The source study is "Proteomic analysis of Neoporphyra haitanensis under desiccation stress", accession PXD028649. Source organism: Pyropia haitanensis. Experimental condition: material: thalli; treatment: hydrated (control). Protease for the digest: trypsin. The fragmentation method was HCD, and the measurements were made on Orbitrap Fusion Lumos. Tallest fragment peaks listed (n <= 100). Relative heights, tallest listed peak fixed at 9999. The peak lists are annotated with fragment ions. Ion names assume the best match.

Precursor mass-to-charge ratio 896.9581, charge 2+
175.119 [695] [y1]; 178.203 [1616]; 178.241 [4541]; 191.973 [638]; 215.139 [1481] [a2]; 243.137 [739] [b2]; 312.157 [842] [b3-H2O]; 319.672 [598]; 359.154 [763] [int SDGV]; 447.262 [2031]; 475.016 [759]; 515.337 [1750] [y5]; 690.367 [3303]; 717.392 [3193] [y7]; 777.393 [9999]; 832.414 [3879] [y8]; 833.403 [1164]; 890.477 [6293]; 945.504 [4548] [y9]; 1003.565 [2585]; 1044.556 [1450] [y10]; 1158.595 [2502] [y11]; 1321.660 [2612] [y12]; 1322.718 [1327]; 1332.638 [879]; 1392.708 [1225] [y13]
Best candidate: EISAAYNVLN[Deamidated]SDGVALR
Posterior probability: 99%
PTMs: deamidation on N10
Molecular formula: C77H125N21O28
Share of listed intensity explained: 42%
Residues whose order the peaks leave open: E1-I2, S3-A4, S11-D12, G13-L16